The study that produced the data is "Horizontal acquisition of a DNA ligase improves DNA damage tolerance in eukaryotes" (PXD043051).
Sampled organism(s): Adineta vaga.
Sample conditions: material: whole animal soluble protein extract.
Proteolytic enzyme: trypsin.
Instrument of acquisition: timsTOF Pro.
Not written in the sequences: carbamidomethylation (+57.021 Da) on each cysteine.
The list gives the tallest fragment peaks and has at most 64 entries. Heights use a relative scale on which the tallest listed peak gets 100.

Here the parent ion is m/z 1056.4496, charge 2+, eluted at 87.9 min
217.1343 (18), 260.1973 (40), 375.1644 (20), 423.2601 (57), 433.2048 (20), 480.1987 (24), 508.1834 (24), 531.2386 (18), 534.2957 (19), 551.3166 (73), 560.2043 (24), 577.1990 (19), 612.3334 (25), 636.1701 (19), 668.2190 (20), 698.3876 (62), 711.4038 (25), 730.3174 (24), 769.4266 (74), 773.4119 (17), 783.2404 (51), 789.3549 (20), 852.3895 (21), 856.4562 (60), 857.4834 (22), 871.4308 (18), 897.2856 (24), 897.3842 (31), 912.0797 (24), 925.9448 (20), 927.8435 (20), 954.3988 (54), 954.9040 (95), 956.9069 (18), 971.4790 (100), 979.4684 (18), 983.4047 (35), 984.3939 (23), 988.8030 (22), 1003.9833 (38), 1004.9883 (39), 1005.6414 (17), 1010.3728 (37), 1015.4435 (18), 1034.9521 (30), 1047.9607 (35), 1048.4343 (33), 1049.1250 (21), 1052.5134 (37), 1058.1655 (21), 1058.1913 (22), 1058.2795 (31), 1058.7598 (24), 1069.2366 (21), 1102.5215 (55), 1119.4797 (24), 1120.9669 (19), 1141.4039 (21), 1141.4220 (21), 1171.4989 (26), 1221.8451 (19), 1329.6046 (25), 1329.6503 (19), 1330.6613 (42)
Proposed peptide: FGN(+0.98)MGCDGGLMDSAFQYIK
Match probability: 70%
Runners-up: other (prob. 30%)
Observed mass: 2110.885 Da
Identified fragments: y2 (260.1973); y3 (423.2601); b5 (508.1834); y4-17 (534.2957); y4 (551.3166); b6 (668.2190); y5 (698.3876); y6 (769.4266); b7 (783.2404); y7 (856.4562); b9 (897.2856); y17^2+ (954.3988); y17^2+ iso1 (954.9040); y8 (971.4790); b10 (1010.3728); y9 (1102.5215); b11 (1141.4039); y12 (1329.6503)